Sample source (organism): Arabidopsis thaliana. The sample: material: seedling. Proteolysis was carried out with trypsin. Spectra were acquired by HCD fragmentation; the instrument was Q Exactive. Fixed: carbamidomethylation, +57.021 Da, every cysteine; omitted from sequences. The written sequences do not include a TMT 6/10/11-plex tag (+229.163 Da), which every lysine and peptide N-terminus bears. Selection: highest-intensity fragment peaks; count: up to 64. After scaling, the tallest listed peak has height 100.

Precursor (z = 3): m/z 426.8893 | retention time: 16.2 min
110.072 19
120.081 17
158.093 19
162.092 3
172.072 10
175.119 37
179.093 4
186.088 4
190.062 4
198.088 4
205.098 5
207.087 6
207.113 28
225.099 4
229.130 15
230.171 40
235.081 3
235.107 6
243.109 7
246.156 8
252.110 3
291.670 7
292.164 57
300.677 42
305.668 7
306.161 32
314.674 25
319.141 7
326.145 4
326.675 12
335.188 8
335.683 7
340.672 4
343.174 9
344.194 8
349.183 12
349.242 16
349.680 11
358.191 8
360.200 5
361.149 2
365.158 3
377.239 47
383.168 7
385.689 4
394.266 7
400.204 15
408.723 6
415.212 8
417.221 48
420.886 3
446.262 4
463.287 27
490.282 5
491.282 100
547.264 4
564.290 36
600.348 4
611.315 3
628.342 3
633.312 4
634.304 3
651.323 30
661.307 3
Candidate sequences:
1. FNHSFGNAR (firm)
PTMs: only the fixed ones | Chemical formula: C54[13C]4H84N17[15N]O15 | Calculated monoisotopic mass: 1277.6468 Da | Error: -0.6 ppm | Explained intensity: 75% | Bond coverage: 8 of 8 | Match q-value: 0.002 | Observed mass: 1277.646 Da
Peak identities: 110.072 [immonium H], 120.081 [immonium F], 158.093 [y1-NH3], 172.072 [internal-GN], 175.119 [y1], 186.088 [internal-NA], 205.098 [internal-FG], 207.087 [internal-HS-H2O], 207.113 [internal-SF-CO], 225.099 [internal-HS], 229.130 [y2-NH3], 230.171 [intact tag], 235.107 [internal-SF], 243.109 [internal-GNA], 246.156 [y2], 252.110 [internal-NH], 305.668 [b3-H2O²⁺], 306.161 [b3-NH3²⁺], 314.674 [b3²⁺], 319.141 [internal-FGN], 343.174 [y3-NH3], 349.183 [b4-H2O²⁺], 349.242 [a1], 349.680 [b4-NH3²⁺], 358.191 [b4²⁺], 360.200 [y3], 377.239 [b1], 385.689 [y7-H2O²⁺], 417.221 [y4], 420.886 [precursor-H2O³⁺], 463.287 [a2], 491.282 [b2], 547.264 [y5-NH3], 564.290 [y5], 600.348 [a3], 611.315 [b3-NH3], 628.342 [b3], 633.312 [y6-H2O], 651.323 [y6]